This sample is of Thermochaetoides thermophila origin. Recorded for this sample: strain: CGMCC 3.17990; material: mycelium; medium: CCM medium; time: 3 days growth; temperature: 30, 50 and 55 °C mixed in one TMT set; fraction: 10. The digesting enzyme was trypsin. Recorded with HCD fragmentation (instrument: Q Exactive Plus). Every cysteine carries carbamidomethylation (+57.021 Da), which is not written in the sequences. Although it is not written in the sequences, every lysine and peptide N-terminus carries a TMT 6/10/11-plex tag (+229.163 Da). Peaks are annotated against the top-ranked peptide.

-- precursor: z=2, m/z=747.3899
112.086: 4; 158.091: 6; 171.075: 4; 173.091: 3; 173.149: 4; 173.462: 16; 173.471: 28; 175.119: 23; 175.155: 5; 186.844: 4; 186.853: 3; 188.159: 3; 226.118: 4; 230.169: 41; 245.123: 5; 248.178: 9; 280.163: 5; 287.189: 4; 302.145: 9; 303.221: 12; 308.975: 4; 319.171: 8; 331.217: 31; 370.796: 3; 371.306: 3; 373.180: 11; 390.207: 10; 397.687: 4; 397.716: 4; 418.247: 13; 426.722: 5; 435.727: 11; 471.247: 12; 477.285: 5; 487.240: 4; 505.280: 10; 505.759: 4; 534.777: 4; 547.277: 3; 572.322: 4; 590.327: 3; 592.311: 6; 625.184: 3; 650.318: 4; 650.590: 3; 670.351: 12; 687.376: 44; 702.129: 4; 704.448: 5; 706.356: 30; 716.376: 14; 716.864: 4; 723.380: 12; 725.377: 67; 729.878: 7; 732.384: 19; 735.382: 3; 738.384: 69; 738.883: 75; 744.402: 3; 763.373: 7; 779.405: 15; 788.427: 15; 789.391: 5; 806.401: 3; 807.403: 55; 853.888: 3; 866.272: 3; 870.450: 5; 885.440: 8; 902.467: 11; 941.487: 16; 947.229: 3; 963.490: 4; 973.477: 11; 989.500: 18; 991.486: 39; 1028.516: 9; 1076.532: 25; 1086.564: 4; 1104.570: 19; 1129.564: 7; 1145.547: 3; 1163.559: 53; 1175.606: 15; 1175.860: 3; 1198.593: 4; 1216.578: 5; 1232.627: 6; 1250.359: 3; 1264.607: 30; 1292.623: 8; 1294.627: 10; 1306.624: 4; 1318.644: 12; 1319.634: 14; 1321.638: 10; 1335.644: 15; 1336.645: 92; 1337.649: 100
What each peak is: prec-H2O²⁺ iso1 738.883 | prec-H2O²⁺ 738.384 | b6 807.403 | y12 1163.559 | y7 687.376 | tag ion 230.169 | b8 991.486 | b1 331.217 | b5 706.356 | y11 1076.532 | y1 175.119 | b9 1104.570 | y10 989.500 | a6 779.405 | b10 1175.606 | y8 788.427 | b2 418.247 | y7-NH3 670.351 | a1 303.221 | b8-H2O 973.477 | y4-NH3 373.180 | y9 902.467 | y4 390.207 | b3 505.280 | y3-NH3 302.145 | y9-NH3 885.440 | y3 319.171 | y1-NH3 158.091 | b11 1232.627 | b4 592.311 | y2-NH3 245.123 | a3 477.285 | b6-H2O 789.391 | a8 963.490 | b9-H2O 1086.564 | Imm-R-NH3 112.086 | y6 590.327 | y12-H2O 1145.547
What it could be:
* TSSSNTPSIAGSR [99%]
Mods: only the fixed ones | Chemical formula: C57[13C]4H105N18[15N]O24 | Precursor mass error: -2.1 ppm | Matched intensity: 52% | Cleavages seen: 12 of 12 | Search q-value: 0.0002 | Protein: Putative oxysterol-binding protein (CTHT_0014900, G0S1U9) | Protein positions: 83-95 | Protein's organism: Chaetomium thermophilum | Observed mass: 1492.765 Da